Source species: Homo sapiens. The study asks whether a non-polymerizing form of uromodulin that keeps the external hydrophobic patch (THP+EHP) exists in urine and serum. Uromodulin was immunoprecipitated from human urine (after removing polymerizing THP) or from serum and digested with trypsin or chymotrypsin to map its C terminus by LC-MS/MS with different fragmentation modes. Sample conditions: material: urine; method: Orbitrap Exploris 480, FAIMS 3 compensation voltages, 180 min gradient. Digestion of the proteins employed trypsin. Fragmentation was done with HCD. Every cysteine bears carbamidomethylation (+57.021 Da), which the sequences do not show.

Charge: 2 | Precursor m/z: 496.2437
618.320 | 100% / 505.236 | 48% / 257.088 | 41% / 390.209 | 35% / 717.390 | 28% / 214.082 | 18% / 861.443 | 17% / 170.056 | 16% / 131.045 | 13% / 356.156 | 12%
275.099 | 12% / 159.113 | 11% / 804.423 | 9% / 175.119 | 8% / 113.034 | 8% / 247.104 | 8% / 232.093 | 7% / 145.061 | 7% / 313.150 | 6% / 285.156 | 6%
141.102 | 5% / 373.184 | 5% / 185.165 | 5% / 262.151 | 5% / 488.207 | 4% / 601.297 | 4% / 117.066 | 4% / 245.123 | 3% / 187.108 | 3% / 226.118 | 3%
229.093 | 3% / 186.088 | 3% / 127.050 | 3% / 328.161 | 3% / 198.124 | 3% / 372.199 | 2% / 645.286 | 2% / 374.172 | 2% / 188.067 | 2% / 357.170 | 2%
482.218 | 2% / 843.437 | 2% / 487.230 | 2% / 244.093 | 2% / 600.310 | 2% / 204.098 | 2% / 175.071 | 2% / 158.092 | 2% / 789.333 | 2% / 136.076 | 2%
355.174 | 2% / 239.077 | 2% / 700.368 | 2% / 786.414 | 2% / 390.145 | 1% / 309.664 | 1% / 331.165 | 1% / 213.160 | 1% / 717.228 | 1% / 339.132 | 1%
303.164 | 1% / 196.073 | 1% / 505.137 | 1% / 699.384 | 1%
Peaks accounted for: y1 +R = 175.119; y2 +S = 262.151; y3 +Q = 390.209; y4 +D = 505.236; y5 +I = 618.320; y5++ = 309.664; y6 +V = 717.390; y7 +S = 804.423; y8 +G = 861.443; b1 +[+43.0058]-S = 131.045; b2 +G = 188.067; b3 +S = 275.099; b4 +V = 374.172; y1-NH3 = 158.092; y2-NH3 = 245.123; y3-H2O = 372.199; y3-NH3 = 373.184; y4-NH3 = 488.207; y5-H2O = 600.310; y5-NH3 = 601.297; y6-H2O = 699.384; y6-NH3 = 700.368; y7-H2O = 786.414; y8-H2O = 843.437; b2-H2O = 170.056; b3-H2O = 257.088; b4-H2O = 356.156; a3 = 247.104; int(GS-CO) = 117.066; int(GS-H2O) = 127.050; int(GS) = 145.061; int(SV-CO) = 159.113; int(VI-CO) = 185.165; int(SV) = 187.108; int(VI) = 213.160; int(DQ) = 244.093
Best match: [+43.0058]-SGSVIDQSR (90%)
Chemical formula: C38H66N14O17; Matched intensity: 82%; Backbone bonds with an ion: 8 of 8; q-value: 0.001; Protein's organism: Homo sapiens